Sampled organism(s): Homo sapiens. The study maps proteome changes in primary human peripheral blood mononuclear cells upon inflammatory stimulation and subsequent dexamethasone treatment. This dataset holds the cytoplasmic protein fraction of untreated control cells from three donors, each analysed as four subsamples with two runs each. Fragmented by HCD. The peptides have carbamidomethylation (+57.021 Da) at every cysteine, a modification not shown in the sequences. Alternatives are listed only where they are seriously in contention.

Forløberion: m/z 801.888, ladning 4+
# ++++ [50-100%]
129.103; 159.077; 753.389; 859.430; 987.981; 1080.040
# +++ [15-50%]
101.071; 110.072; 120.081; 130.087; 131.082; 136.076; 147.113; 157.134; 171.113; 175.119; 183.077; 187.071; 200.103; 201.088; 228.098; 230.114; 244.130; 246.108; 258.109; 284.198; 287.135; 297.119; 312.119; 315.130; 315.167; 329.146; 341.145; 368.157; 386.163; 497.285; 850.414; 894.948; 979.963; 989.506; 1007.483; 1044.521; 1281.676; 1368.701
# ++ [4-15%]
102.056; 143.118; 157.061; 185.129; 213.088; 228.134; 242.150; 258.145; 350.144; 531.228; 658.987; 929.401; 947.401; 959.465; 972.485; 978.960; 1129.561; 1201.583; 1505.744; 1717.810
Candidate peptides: {"[Carbamyl]-GSSAQEEASGVALGEAPDHSYESLRVTSAQK": "strong, 90%"}
Mods: carbamylation on the N-terminus | Share of listed intensity explained: 79% | Bond coverage: 12 of 30 | Protein match: Delta(3,5)-Delta(2,4)-dienoyl-CoA isomerase, mitochondrial (ECH1, Q13011) | Position in protein: 35-65 | Taxon: Homo sapiens | Order not shown by the fragments: G1-A8, S9-G10, P17-D18, Y21-Q30
Matched peaks: y1-H2O at 129.103 | y18++ at 987.981 | y15++ at 859.430 | y13++ at 753.389 | y20++ at 1080.040 | int(SA) at 159.077 | y16++ at 894.948 | y19++ at 1044.521 | immonium H at 110.072 | int(QE) at 258.109 | int(SSA-H2O) at 228.098 | y1-NH3 at 130.087 | y1 at 147.113 | immonium Y at 136.076 | int(SA-CO) at 131.082 | immonium Q at 101.071 | int(VA) at 171.113 | int(VAL) at 284.198 | y12 at 1368.701 | int(SGV) at 244.130 | int(AQE) at 329.146 | int(AQ) at 200.103 | y11 at 1281.676 | int(ASGV) at 315.167 | int(QE-CO) at 230.114 | y15-H2O++ at 850.414 | int(GE) at 187.071 | int(EA-H2O) at 183.077 | int(AL-CO) at 157.134 | int(EA) at 201.088 | int(SSA) at 246.108 | int(SAQ) at 287.135 | int(GVA) at 228.134 | int(VA-CO) at 143.118 | int(ALG) at 242.150 | y2-NH3 at 258.145 | y17++ at 959.465 | y21++ at 1129.561 | immonium E at 102.056 | y18-H2O++ at 978.960 | int(AL) at 185.129 | y23++ at 1201.583 | int(PD) at 213.088 | y18+++ at 658.987 | int(PDH) at 350.144